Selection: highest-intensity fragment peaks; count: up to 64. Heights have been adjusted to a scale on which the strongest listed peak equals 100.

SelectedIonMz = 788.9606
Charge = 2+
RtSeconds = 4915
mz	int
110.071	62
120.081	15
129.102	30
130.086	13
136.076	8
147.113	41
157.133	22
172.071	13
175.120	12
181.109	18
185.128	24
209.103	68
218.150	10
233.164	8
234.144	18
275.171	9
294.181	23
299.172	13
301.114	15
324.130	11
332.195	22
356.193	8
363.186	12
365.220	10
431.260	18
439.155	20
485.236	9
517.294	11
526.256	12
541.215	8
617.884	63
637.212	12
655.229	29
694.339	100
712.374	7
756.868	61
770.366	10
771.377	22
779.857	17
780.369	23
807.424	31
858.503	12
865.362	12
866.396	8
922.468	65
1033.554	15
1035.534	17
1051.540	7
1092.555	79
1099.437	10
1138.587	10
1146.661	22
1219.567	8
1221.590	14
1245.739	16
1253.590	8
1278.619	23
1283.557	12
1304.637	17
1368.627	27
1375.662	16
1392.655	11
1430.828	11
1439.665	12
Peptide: GLGDPARPVVAIVGGAK (0.90)
Precursor mass error: -1.9 ppm
Observed mass: 1575.907 Da
Stretches of unproven order: G1-D4, P5-A11
Fragment matches:
ion	m/z
y13++	617.884
y1	147.113
y1-H2O	129.102
y4	332.195
b12	1146.661
y5	431.260
b13	1245.739
y1-NH3	130.086
b16	1430.828
b11++	517.294
y2	218.150
y3	275.171
Likely co-fragmented peptide: LANGEGLDLPAYESK (2+), giving b2 185.128, y2 234.144, b3 299.172, b4 356.193, y3 363.186, b5 485.236, y6 694.339, b8 770.366, y7 807.424, y9 1035.534, b11 1051.540, y10 1092.555, y12 1278.619, y13 1392.655

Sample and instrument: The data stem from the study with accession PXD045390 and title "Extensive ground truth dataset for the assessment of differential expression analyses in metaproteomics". The protease used was trypsin. Recorded with HCD fragmentation (instrument: Orbitrap Exploris 480).